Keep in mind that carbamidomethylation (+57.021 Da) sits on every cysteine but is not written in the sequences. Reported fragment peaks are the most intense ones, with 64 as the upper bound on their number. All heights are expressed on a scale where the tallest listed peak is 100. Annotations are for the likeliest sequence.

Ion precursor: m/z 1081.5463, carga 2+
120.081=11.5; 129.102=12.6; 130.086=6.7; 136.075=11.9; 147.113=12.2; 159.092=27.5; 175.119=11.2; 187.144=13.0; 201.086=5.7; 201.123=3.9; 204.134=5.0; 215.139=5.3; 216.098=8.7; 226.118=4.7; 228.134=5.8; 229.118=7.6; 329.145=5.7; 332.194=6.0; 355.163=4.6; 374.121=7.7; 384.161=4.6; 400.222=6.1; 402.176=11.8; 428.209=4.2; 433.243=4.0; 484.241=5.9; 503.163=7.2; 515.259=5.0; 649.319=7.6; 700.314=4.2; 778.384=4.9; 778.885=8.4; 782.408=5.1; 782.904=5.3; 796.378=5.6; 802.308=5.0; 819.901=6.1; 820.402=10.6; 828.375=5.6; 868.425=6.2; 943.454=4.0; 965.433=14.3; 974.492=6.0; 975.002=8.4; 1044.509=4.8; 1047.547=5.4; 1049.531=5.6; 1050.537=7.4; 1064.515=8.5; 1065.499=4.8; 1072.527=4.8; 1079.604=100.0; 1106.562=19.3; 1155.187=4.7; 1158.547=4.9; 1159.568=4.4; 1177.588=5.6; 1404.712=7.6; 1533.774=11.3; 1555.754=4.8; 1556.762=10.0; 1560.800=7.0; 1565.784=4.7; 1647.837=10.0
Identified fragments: y1+ +K at 147.113 | y4+ +SSY at 484.241 | y6+ +TD at 700.314 | y7+ +Q at 828.375 | y8+ +H at 965.433 | y10+ +LV at 1177.588 | y12+ +NL at 1404.712 | y14+ +GV at 1560.800 | y15+ +S at 1647.837 | b2+ +NT at 216.098 | b3+ +W at 402.176 | b4+ +L at 515.259 | y1-H2O+ at 129.102 | y1-NH3+ at 130.086 | y10-H2O+ at 1159.568 | imm Y at 136.075 | imm W at 159.092
Peptide candidates:
- NTWLSGVNLLVHQTDSSYK (0.99)
Mods: none | Molecular formula: C96H148N26O31 | Precursor mass error: -1.1 ppm | Cleavages seen: 11 of 18 | Taxon: Homo sapiens | Residues the ladder does not order: N1-T2, G6-V7, N8-L9, L10-V11, T14-D15, S16-Y18

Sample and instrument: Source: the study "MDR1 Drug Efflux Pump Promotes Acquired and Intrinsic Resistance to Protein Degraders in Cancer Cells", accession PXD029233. The sample under study is from Homo sapiens. Experimental condition: strain: SUM159; material: cancer cells; resistance: MZ1-resistant; extract: total proteome. Proteolysis was carried out with trypsin. Dissociation method: HCD.